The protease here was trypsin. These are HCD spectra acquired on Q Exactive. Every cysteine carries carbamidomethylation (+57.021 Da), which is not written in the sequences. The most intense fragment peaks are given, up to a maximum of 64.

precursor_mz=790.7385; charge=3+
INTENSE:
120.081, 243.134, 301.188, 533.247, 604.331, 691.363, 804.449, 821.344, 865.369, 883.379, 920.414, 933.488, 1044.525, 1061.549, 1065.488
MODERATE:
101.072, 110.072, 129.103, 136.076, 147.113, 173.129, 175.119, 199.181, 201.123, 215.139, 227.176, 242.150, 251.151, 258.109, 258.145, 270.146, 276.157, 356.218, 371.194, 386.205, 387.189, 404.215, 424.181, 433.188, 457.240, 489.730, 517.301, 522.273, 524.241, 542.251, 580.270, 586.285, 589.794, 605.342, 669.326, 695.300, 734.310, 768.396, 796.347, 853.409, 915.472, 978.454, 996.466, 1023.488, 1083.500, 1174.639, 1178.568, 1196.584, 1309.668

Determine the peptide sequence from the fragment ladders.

The precursor's neutral mass is 2369.194 Da, given m/z 790.7385 and charge 3+.

y ions in order from the C-terminus, measured from water plus a proton (19.018):
y1 147.113: +128.095 = K
y2 276.157: +129.044 = E
y3 404.215: +128.058 = Q
y4 517.301: +113.086 = L/I
y5 604.331: +87.030 = S
y6 691.363: +87.032 = S
y7 804.449: +113.086 = L/I
y8 933.488: +129.039 = E
y9 1061.549: +128.061 = Q
y10 1174.639: +113.090 = L/I
Step from the final y ion to the whole peptide (MH+): 1195.56 = a gap of unknown composition

We read the b series from the N-terminus, starting from a proton (1.007):
b2 251.151: +250.144 = possibly H + L/I
b 580.270: +329.119 = a gap of unknown composition
b 695.300: +115.030 = D
b 796.347: +101.047 = T
b 883.379: +87.032 = S
b 996.466: +113.087 = L/I
b 1083.500: +87.034 = S
b 1196.584: +113.084 = L/I
b 1309.668: +113.084 = L/I

Putting the steps together: [250.144][329.119]DTSLSLLQELSSLQEK. This is not a full sequence. L stands for leucine or isoleucine, which have the same mass.

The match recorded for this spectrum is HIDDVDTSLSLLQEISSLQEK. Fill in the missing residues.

250.144: HI, 250.143 by calculation
329.119: DDV, 329.122 by calculation
Total: 2369.196 Da calculated, 2369.194 Da from the precursor.

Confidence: near certain, 99%
Fragment ions: 101.072 -> immonium Q, 110.072 -> immonium H, 129.103 -> y1-H2O+, 147.113 -> y1+, 173.129 -> internal SL-CO, 199.181 -> internal LL-CO, 201.123 -> internal SL, 227.176 -> internal LL, 242.150 -> internal LQ, 251.151 -> b2+, 258.109 -> internal QE, 258.145 -> y2-H2O+, 276.157 -> y2+, 371.194 -> internal LQE, 386.205 -> y3-H2O+, 387.189 -> y3-NH3+, 404.215 -> y3+, 433.188 -> b8-H2O++, 489.730 -> b9-H2O++, 517.301 -> y4+, 522.273 -> y9-H2O++, 533.247 -> b10-H2O++, 542.251 -> b10++, 580.270 -> b5+, 589.794 -> b11-H2O++, 604.331 -> y5+, 691.363 -> y6+, 695.300 -> b6+, 796.347 -> b7+, 804.449 -> y7+, 865.369 -> b8-H2O+, 883.379 -> b8+, 915.472 -> y8-H2O+, 933.488 -> y8+, 978.454 -> b9-H2O+, 996.466 -> b9+, 1044.525 -> y9-NH3+, 1061.549 -> y9+, 1065.488 -> b10-H2O+, 1083.500 -> b10+, 1174.639 -> y10+, 1178.568 -> b11-H2O+, 1196.584 -> b11+, 1309.668 -> b12+
Further peaks fit a co-eluting peptide: ELLFYPPYVETVVSGESCPGK, 3+, precursor 791.06. Ions: 243.134 -> b2+, 301.188 -> y3+, 356.218 -> b3+, 821.344 -> y8+, 920.414 -> y9+